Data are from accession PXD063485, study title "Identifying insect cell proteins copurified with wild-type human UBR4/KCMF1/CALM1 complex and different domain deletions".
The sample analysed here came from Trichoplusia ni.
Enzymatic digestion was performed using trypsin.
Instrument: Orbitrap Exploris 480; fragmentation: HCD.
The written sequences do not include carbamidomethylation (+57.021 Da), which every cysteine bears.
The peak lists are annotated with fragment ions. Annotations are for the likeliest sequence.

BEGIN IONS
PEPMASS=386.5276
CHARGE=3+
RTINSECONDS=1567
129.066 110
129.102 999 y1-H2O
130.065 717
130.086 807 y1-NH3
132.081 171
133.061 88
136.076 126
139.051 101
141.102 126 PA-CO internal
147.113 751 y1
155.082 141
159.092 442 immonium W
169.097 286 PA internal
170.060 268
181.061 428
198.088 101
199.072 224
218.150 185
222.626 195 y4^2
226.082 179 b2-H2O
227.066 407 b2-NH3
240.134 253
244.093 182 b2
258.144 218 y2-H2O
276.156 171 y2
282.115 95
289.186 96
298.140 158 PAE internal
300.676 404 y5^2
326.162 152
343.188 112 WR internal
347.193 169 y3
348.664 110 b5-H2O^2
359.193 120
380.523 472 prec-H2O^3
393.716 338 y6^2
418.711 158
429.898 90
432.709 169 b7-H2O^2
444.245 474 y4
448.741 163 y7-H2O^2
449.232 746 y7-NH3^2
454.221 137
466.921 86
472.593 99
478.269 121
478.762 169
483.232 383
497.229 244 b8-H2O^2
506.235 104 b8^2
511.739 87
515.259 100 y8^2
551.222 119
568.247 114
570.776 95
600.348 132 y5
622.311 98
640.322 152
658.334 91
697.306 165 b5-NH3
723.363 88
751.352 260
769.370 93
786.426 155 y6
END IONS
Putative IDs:
  QDQWRPAEK, 99%
Chemical formula: C50H76N16O16; Precursor error: -1.3 ppm; Precursor neutral mass: 1156.561 Da; Stretches of unproven order: none